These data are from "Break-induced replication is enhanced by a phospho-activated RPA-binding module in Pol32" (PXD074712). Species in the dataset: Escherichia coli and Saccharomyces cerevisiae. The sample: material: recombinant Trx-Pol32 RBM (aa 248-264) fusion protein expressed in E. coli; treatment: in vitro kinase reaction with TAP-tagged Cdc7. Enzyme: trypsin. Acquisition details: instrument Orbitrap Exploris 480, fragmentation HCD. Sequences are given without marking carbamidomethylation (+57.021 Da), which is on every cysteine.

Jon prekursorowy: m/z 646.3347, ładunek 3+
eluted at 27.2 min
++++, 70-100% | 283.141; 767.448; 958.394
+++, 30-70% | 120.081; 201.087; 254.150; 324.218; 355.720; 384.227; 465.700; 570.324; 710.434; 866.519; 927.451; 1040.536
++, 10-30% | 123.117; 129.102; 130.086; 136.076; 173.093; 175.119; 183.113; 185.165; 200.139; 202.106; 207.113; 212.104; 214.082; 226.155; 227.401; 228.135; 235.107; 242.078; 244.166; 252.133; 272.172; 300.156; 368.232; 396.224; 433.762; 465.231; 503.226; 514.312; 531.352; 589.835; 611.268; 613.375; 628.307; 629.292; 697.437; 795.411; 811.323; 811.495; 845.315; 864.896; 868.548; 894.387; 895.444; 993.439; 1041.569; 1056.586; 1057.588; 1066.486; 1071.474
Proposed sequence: FDEDHSNLIVGPVNKPR - very strong, 99%
Mods: none
Intensity explained: 39%
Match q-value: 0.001
Protein's organism: Escherichia coli
Precursor neutral mass: 1935.982 Da
Residues the ladder does not order: F1-N7, N14-K15
Peaks accounted for:
mz,ion
767.448,y7
958.394,b8
866.519,y8
384.227,y7^2
254.150,internal VGP
710.434,y6
120.081,imm F
355.720,y6^2
1071.474,b9
845.315,b7
433.762,y8^2
514.312,y4
272.172,y2
175.119,y1
235.107,a2
613.375,y5